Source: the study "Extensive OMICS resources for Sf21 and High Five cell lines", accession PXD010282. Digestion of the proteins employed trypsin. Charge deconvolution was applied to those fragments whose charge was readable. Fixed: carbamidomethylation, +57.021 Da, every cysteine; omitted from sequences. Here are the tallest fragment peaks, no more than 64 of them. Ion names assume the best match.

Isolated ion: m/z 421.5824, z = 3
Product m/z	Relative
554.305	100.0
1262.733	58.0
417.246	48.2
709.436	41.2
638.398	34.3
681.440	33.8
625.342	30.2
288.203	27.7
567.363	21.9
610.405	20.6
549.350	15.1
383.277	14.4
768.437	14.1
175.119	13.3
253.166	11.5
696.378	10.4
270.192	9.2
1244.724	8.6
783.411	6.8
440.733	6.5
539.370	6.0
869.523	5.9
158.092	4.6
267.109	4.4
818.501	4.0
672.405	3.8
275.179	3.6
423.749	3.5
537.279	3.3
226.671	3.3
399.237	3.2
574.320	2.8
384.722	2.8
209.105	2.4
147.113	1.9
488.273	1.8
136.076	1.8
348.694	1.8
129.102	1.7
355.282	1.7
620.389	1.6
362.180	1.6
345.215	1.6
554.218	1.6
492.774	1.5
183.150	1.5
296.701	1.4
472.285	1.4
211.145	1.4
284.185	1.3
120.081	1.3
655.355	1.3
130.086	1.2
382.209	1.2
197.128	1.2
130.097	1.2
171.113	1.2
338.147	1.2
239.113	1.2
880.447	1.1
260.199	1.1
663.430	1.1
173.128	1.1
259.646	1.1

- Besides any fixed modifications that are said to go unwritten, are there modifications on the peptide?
  Nope.

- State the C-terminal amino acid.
  That is arginine (R).

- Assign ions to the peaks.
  {"y1 +R": 175.119, "y2 +L": 288.203, "y3 +E": 417.246, "y4 +H": 554.305, "y5 +A": 625.342, "y6 +A": 696.378, "y6++": 348.694, "y7 +S": 783.411, "y8++ +P": 440.733, "b2 +LR": 270.192, "b3 +L": 383.277, "b5 +PS": 567.363, "b5++": 284.185, "b6 +A": 638.398, "b7 +A": 709.436, "b8++ +H": 423.749, "b9++ +E": 488.273, "y1-NH3": 158.092, "y3-H2O": 399.237, "y4-NH3": 537.279, "b2-NH3": 253.166, "b5-H2O": 549.350, "b5-H2O++": 275.179, "b6-H2O": 620.389, "a3": 355.282, "a5": 539.370, "a6": 610.405, "a7": 681.440, "precursor": 1262.733, "int LP-CO": 183.150, "int AH": 209.105, "int LP": 211.145, "int HE-CO": 239.113, "int HE": 267.109, "int AHE": 338.147}

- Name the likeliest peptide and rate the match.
  LRLPSAAHELR (confidence 0.99)